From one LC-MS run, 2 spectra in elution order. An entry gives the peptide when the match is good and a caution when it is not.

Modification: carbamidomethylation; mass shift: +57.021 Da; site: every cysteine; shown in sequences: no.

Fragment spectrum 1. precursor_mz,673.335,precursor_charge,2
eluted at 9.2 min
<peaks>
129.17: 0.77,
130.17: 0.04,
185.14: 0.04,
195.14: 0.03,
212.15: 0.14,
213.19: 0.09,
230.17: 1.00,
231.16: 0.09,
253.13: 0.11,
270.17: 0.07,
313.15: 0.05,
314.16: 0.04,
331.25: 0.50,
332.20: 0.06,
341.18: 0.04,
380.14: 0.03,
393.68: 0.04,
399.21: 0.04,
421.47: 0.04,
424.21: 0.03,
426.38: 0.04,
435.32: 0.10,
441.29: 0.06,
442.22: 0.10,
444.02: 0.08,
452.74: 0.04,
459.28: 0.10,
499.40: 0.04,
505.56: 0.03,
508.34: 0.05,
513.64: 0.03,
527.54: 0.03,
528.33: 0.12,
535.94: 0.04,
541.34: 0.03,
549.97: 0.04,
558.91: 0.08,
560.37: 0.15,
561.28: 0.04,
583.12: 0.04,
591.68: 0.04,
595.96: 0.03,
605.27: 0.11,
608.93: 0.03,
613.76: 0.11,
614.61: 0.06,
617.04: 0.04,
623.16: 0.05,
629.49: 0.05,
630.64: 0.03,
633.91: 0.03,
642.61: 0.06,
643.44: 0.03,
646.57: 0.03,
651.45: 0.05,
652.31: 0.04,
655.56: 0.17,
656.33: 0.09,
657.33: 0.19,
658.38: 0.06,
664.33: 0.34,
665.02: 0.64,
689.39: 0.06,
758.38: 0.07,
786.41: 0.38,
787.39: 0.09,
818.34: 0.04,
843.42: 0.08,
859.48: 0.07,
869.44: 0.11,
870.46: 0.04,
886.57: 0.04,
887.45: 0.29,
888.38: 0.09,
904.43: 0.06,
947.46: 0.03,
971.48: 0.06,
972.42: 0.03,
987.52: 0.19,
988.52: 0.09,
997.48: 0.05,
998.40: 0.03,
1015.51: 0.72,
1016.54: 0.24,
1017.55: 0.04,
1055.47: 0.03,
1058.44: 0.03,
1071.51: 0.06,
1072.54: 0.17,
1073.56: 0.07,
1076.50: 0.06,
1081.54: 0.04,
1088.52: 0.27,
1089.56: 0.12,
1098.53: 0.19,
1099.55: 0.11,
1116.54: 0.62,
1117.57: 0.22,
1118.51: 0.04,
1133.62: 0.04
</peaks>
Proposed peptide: ESGGAGPSRSERR
Confidence: 45%
Peak labels: 331.25 = y2, 887.45 = y7, 1015.51 = y9, 1072.54 = y10, 459.28 = b6, 442.22 = y3-H2O, 869.44 = y7-H2O or b10-NH3, 664.33 = p-H2O++, 888.38 = y7 iso1, 1016.54 = y9 iso1, 1073.56 = y10 iso1

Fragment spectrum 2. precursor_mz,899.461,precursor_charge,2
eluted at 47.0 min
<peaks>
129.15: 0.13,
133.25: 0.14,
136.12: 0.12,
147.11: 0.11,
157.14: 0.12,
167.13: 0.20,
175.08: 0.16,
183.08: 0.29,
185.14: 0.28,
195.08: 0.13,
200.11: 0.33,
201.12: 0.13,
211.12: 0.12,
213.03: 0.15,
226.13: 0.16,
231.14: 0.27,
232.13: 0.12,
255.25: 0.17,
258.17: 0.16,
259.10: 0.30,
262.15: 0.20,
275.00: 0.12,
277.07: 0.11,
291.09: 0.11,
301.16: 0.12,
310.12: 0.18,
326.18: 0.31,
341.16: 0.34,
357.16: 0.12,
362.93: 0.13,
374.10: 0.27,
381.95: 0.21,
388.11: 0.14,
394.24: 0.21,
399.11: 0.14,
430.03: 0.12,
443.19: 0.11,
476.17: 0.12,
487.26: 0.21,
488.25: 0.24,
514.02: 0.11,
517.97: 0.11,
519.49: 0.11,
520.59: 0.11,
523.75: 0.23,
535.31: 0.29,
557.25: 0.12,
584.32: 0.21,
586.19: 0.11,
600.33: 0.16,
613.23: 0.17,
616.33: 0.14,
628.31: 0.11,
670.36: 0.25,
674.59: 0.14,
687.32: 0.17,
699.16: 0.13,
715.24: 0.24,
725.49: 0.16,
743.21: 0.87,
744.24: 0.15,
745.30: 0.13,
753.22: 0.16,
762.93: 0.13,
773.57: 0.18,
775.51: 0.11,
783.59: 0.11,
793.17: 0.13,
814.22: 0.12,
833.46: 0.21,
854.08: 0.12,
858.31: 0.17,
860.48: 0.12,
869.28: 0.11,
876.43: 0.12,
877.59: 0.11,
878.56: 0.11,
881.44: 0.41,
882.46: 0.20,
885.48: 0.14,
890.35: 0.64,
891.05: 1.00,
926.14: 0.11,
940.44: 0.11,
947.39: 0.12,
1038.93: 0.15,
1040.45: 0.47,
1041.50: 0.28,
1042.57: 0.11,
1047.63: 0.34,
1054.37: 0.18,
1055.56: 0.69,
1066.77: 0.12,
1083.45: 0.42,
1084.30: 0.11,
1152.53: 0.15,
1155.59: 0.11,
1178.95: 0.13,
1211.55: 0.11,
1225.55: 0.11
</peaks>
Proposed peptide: ALRFNLPKDFSSCSR
Confidence: 60%
Peak labels: 175.08 = y1, 262.15 = y2, 743.21 = y6, 858.31 = y7, 1083.45 = y9, 185.14 = b2, 341.16 = b3, 488.25 = b4, 715.24 = b6, 940.44 = b8, 1055.56 = b9, 167.13 = b2-H2O, 584.32 = b5-H2O, 157.14 = a2 or y1-H2O, 890.35 = p-H2O++, 744.24 = y6 iso1, 1084.30 = y9 iso1

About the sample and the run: Organism of origin: Sus scrofa domesticus. The sample: strain: Duroc; material: seminal plasma extracellular vesicles; method: nano-LC C18, Orbitrap Fusion Lumos, positive mode, data-dependent acquisition. Proteolysis: trypsin. Fragmentation = HCD. Fragment tolerance: 0.5 m/z.